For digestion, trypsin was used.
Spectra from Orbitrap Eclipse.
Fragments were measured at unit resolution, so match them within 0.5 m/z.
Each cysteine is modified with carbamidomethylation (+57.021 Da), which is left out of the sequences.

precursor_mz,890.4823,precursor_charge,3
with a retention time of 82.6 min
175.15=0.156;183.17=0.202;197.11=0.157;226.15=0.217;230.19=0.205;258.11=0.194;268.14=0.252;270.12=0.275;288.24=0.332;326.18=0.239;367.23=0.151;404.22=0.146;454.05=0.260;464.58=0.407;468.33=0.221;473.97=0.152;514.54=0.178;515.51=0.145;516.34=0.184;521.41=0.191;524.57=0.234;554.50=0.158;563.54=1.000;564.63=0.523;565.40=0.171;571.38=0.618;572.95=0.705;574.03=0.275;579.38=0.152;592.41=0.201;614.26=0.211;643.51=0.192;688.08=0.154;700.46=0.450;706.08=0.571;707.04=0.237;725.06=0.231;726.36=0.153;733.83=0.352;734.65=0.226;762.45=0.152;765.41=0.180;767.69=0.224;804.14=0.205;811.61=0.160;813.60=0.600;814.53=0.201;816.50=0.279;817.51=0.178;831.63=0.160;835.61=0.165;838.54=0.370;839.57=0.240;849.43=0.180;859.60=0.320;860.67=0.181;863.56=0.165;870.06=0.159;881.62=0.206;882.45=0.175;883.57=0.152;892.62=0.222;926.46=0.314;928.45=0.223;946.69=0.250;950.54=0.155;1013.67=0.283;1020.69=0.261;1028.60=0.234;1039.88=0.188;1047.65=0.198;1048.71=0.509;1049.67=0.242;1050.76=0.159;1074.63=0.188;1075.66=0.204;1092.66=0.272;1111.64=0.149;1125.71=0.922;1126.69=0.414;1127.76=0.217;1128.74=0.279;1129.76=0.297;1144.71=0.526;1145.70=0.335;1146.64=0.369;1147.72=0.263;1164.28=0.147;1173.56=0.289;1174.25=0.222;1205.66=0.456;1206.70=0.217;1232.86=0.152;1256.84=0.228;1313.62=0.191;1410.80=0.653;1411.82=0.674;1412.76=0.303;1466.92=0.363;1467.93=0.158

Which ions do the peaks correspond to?
816.50 y7, 1028.60 y9 +PD, 1125.71 y10 +P, 563.54 y10^2, 1313.62 y12 +ST, 1410.80 y13 +P, 706.08 y13^2, 762.45 y14^2 +L, 1039.88 y20^2, 1173.56 y23^2 +PGL, 197.11 b2 +VP, 592.41 b6, 859.60 b9 +PVA, 946.69 b10 +S, 1146.64 b12 +LS, 870.06 b18^2, 1205.66 b24^2, 1128.74 b12-H2O, 1129.76 b12-NH3, 404.22 y4 or b4-H2O, 817.51 y7 13C, 860.67 b9 13C, 1126.69 y10 13C, 1147.72 b12 13C, 1411.82 y13 13C

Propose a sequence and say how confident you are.
VPQPGLPVASLSLPSTPPDHQFSGLK
Est. probability: 0.99

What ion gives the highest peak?
m/z 563.54 represents y10^2, namely the last 10 residues (PPDHQFSGLK), charge 2+.